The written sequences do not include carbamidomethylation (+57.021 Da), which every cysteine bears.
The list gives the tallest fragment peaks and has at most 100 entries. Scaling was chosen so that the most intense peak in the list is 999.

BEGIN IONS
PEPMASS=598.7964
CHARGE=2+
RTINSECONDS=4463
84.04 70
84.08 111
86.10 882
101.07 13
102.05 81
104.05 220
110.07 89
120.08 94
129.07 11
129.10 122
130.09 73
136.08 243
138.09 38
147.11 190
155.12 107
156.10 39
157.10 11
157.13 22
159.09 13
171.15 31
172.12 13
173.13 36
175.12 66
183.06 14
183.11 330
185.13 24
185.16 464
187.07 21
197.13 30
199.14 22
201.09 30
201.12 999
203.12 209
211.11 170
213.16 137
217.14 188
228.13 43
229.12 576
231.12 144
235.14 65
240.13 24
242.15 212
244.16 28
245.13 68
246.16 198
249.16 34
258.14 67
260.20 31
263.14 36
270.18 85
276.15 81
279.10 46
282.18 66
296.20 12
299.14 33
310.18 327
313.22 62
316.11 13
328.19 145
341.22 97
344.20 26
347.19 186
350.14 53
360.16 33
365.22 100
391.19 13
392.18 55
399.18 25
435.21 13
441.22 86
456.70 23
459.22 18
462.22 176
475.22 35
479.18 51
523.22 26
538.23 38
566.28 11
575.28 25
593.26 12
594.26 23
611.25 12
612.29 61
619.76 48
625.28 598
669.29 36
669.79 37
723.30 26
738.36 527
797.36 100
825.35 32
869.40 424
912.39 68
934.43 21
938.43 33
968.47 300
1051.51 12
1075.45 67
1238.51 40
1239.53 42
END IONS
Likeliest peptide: EVVMIYDAEK, 0.99
Mods: none
Precursor mass error: -1.0 ppm
Explained intensity: 68%
Bond coverage: 8 of 9
Protein's organism: Homo sapiens
Observed mass: 1195.578 Da
Identified fragments:
- y1, 147.11
- y2, 276.15
- y3, 347.19
- y4, 462.22
- y5, 625.28
- y6, 738.36
- y7, 869.40
- y7++, 435.21
- y8, 968.47
- b2, 229.12
- b3, 328.19
- y1-H2O, 129.10
- y1-NH3, 130.09
- y2-H2O, 258.14
- b2-H2O, 211.11
- b3-H2O, 310.18
- b4-H2O, 441.22
- a1, 102.05
- a2, 201.12
- internal VV-CO, 171.15
- internal DA, 187.07
- internal VV, 199.14
- internal AE, 201.09
- internal VM-CO, 203.12
- internal MI-CO, 217.14
- internal VM, 231.12
- internal MI, 245.13
- internal YD, 279.10
- internal DAE, 316.11
- internal VMI, 344.20
- internal YDA, 350.14
- internal IYD, 392.18
- internal YDAE, 479.18
- internal MIYD, 523.22
- immonium E-H2O, 84.04
- immonium K-NH3, 84.08
- immonium L/I, 86.10
- immonium M, 104.05
- immonium Y, 136.08
Probably co-isolated: LVGAIVYYDGQHNDAR, 3+, precursor 597.63. Ions: y1 175.12, b2 213.16, y2 246.16, b3 270.18, b4 341.22, y4 475.22, y5 612.29, y7 797.36, y8 912.39, y9 1075.45, y10 1238.51

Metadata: Material from Homo sapiens was analysed. Experimental condition: strain: K562; treatment: none (nuclear proteome); extract: nuclear extract, FASP digest; method: label-free, SAX fractionation; fraction: SAX pH 6. Fragmentation | HCD.